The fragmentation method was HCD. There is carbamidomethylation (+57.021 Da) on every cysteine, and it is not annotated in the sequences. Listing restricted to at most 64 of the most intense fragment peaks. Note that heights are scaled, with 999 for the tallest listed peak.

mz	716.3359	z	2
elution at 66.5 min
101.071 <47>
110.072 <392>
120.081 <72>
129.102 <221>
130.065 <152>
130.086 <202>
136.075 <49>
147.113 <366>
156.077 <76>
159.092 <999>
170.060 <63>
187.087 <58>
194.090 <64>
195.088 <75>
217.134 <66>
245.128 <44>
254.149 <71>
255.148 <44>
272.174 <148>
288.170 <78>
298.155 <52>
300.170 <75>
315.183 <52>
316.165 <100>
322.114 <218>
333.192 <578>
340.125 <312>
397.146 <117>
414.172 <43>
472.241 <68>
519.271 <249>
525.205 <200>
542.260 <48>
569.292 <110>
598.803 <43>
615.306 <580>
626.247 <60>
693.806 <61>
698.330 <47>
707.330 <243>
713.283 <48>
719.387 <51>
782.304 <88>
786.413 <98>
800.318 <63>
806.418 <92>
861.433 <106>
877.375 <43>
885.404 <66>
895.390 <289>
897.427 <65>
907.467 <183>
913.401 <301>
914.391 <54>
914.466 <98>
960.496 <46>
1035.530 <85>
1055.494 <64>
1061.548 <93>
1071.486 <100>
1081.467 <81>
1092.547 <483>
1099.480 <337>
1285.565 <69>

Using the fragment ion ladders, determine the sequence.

For precursor m/z 716.3359 and charge 2+: neutral mass 1430.657 Da.

Here is the y series, read from the C-terminus and starting from water plus a proton (19.018):
y1 147.113: +128.095 = K
y2 333.192: +186.079 = W
y3 519.271: +186.079 = W
y5 719.387: +200.116 = perhaps L/I + S, or T + V (order unknown)
y6 806.418: +87.031 = S
y7 907.467: +101.049 = T
y8 1035.530: +128.063 = Q
y9 1092.547: +57.017 = G
Between the last y ion and the whole peptide (MH+): 339.12 = a gap (residues unknown)

Here is the b series, read from the N-terminus and starting from a proton (1.007):
b(n) 340.125: +339.118 = a gap (residues unknown)
b(n) 397.146: +57.021 = G
b(n) 525.205: +128.059 = Q
b(n) 626.247: +101.042 = T
b(n) 713.283: +87.036 = S
b(n) 800.318: +87.035 = S
b(n) 913.401: +113.083 = L/I
b(n) 1099.480: +186.079 = W
b(n) 1285.565: +186.085 = W
Last b ion to MH+ minus water: 128.09 = K

Combined: [339.118 Da]GQTSSLWWK. These steps give only the mass of each gap. I and L are not distinguished.

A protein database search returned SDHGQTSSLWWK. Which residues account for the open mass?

Gap 339.118 -> SDH (339.118)
Total: 1430.658 Da calculated, 1430.657 Da from the precursor.

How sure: very high
Ions assigned: 101.071: Q immonium; 110.072: H immonium; 129.102: y(1)-H2O; 130.086: y(1)-NH3; 147.113: y(1); 159.092: W immonium; 195.088: int HG; 272.174: int LW-CO; 300.170: int LW; 315.183: y(2)-H2O; 316.165: y(2)-NH3; 322.114: b(3)-H2O; 333.192: y(2); 340.125: b(3); 397.146: b(4); 519.271: y(3); 525.205: b(5); 615.306: y(10)(2+); 626.247: b(6); 707.330: prec-H2O(2+); 713.283: b(7); 719.387: y(5); 782.304: b(8)-H2O; 800.318: b(8); 806.418: y(6); 885.404: a(9); 895.390: b(9)-H2O; 907.467: y(7); 913.401: b(9); 1035.530: y(8); 1071.486: a(10); 1081.467: b(10)-H2O; 1092.547: y(9); 1099.480: b(10); 1285.565: b(11)